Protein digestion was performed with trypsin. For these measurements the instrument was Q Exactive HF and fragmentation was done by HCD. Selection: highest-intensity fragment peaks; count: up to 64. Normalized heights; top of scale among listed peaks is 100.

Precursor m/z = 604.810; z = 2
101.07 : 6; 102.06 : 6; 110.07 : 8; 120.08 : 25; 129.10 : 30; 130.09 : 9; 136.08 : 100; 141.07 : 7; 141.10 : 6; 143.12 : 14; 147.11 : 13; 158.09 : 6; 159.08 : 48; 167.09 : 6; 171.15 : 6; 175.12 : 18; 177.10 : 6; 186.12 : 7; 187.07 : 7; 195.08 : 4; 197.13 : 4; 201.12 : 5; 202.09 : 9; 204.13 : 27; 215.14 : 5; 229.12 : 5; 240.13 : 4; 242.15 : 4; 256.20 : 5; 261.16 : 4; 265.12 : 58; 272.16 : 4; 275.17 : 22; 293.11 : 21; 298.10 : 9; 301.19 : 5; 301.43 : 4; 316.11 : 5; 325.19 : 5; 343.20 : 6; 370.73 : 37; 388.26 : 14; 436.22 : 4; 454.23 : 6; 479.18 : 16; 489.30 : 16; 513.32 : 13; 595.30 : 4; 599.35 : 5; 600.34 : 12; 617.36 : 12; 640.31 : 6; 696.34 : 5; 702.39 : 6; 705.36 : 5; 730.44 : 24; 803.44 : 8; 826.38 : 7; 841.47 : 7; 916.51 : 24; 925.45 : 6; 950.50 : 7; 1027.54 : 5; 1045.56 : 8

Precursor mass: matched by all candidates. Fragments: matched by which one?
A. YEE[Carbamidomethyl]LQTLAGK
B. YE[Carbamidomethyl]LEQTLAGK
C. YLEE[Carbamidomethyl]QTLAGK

A fits best. Matched b and y ions by option: 11 for A, 7 for B and 8 for C.

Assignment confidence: 90%
Ions assigned: 136.08 imm Y, 265.12 a2, 129.10 y1-H2O, 204.13 y2, 730.44 y7, 916.51 y8, 275.17 y3, 293.11 b2, 489.30 y5, 479.18 b3, 388.26 y4, 147.11 y1, 617.36 y6, 600.34 y6-NH3, 298.10 int EE[Carbamidomethyl]-H2O, 130.09 y1-NH3, 1045.56 y9, 186.12 y2-H2O, 101.07 imm Q, 343.20 int LQT, 102.06 imm E, 215.14 int TL, 325.19 int LQT-H2O, 1027.54 y9-H2O, 316.11 int EE[Carbamidomethyl], 599.35 y6-H2O, 197.13 int TL-H2O, 242.15 int LQ